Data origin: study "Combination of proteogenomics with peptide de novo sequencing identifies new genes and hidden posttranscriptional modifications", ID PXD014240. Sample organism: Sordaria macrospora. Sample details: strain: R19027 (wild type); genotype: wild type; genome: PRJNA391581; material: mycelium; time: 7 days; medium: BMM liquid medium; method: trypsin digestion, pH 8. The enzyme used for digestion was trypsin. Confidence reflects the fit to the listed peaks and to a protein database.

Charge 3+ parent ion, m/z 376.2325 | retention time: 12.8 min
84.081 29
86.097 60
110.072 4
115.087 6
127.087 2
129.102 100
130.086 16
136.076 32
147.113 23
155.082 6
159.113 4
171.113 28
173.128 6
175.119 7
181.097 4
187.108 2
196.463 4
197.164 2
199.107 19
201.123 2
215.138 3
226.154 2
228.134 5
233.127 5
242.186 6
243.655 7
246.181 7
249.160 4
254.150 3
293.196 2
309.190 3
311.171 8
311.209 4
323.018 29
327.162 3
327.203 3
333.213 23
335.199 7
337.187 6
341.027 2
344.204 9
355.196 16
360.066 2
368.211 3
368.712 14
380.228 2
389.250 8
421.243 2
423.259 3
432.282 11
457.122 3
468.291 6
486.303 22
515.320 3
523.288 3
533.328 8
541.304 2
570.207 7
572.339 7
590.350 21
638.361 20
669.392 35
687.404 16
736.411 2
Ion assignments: y1 +K (147.113), y2 +V (246.181), y3 +S (333.213), y4 +V (432.282), y5 +T (533.328), y6 +G (590.350), y7 +P (687.404), y7++ (344.204), b2 +LK (242.186), y1-H2O (129.102), y1-NH3 (130.086), y5-H2O (515.320), y6-H2O (572.339), y7-H2O (669.392), y7-H2O++ (335.199), b4-NH3 (423.259), internal KPT-H2O (309.190), internal KPT (327.203), internal PGTV (355.196), imm K-NH3 (84.081), imm L/I (86.097)
Proposed peptides:
1. LKPTPGTVSVK: very strong
PTMs: none
Molecular formula: C51H91N13O15
Error: -0.1 ppm
Matched intensity: 57%
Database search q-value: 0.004
Neutral mass: 1125.676 Da
Termini: one end was not made by the enzyme
Order not shown by the fragments: L1-K2, P3-T4